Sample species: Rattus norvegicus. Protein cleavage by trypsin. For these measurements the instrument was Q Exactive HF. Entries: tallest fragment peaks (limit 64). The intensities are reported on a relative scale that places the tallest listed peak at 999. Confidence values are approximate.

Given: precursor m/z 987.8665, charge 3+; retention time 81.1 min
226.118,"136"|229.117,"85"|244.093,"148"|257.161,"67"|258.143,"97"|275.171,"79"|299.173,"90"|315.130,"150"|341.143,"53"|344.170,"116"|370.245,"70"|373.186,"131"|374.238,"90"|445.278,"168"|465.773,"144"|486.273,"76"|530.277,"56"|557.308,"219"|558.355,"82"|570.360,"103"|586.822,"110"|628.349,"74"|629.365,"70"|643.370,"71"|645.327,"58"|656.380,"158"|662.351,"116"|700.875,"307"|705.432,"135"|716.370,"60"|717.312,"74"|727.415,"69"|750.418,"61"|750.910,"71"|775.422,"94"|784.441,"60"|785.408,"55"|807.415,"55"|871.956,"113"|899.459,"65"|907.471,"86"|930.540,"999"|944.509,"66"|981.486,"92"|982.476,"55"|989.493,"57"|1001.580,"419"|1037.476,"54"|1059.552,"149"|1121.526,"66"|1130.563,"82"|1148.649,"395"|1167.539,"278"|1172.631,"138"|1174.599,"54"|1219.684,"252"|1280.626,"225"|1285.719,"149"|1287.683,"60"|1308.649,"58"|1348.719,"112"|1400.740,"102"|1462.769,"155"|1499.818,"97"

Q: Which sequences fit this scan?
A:
1. KAGLSLKDMDLIDVNEAFAPQFLAVQK (0.99)

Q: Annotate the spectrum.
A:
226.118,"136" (internal PQ)|229.117,"85" (internal DL)|244.093,"148" (internal NE)|257.161,"67" (b3)|258.143,"97" (y2-17)|275.171,"79" (y2)|299.173,"90" (internal AVQ)|315.130,"150" (internal NEA)|341.143,"53" (unknown)|344.170,"116" (unknown)|370.245,"70" (b4)|373.186,"131" (internal PQF)|374.238,"90" (y3)|445.278,"168" (y4)|465.773,"144" (y8^2)|486.273,"76" (internal PQFL)|530.277,"56" (b10^2)|557.308,"219" (internal PQFLA)|558.355,"82" (y5)|570.360,"103" (b6)|586.822,"110" (b11^2)|628.349,"74" (unknown)|629.365,"70" (unknown)|643.370,"71" (b12^2)|645.327,"58" (unknown)|656.380,"158" (internal PQFLAV)|662.351,"116" (unknown)|700.875,"307" (b13^2)|705.432,"135" (y6)|716.370,"60" (unknown)|717.312,"74" (unknown)|727.415,"69" (unknown)|750.418,"61" (b14^2)|750.910,"71" (unknown)|775.422,"94" (unknown)|784.441,"60" (unknown)|785.408,"55" (unknown)|807.415,"55" (unknown)|871.956,"113" (b16^2)|899.459,"65" (unknown)|907.471,"86" (b17^2)|930.540,"999" (y8)|944.509,"66" (unknown)|981.486,"92" (unknown)|982.476,"55" (unknown)|989.493,"57" (unknown)|1001.580,"419" (y9)|1037.476,"54" (unknown)|1059.552,"149" (b10)|1121.526,"66" (unknown)|1130.563,"82" (unknown)|1148.649,"395" (y10)|1167.539,"278" (unknown)|1172.631,"138" (b11)|1174.599,"54" (unknown)|1219.684,"252" (y11)|1280.626,"225" (unknown)|1285.719,"149" (b12)|1287.683,"60" (y23-18^2)|1308.649,"58" (unknown)|1348.719,"112" (y12)|1400.740,"102" (b13)|1462.769,"155" (y13)|1499.818,"97" (b14)

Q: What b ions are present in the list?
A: b3, b4, b6, b10, b11, b12, b13, b14, b16 and b17.

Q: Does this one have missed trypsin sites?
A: 2 skipped, after K1 and K7.

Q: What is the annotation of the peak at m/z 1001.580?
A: It is y9 at m/z 1001.580: the last 9 residues (APQFLAVQK), charge 1+.